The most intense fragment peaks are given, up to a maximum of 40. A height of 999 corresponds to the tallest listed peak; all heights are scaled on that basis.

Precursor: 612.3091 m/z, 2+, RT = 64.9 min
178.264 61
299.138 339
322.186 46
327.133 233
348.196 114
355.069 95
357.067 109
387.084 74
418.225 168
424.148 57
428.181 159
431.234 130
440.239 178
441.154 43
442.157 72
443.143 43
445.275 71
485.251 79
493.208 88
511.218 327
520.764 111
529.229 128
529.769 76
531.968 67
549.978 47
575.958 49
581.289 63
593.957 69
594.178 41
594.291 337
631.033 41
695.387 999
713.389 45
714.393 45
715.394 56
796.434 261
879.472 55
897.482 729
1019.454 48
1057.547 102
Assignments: 299.138 a2+, 322.186 y2+, 327.133 b2+, 348.196 y5++, 428.181 b3+, 440.239 y7-H2O++, 485.251 y3+, 511.218 b4-H2O+, 520.764 b8-H2O++, 529.229 b4+, 529.769 b8++, 695.387 y5+, 796.434 y6+, 879.472 y7-H2O+, 897.482 y7+
Sequence: YYTTPIYRF
Certainty: 99%
Theoretical neutral mass: 1222.6023 Da
Error: +1.1 ppm
Intensity explained: 66%
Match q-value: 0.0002
Observed mass: 1222.604 Da
Order taken from the database: P5-I6

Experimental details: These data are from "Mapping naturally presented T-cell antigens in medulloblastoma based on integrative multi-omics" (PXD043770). The sample was sourced from Homo sapiens. The sample: material: brain tumor tissue; clinical group: medulloblastoma; extract: HLA class I immunoprecipitation (W6/32). Enzyme field: none; sample not digested. Mass spectrometer Orbitrap Fusion Lumos, fragmentation CID.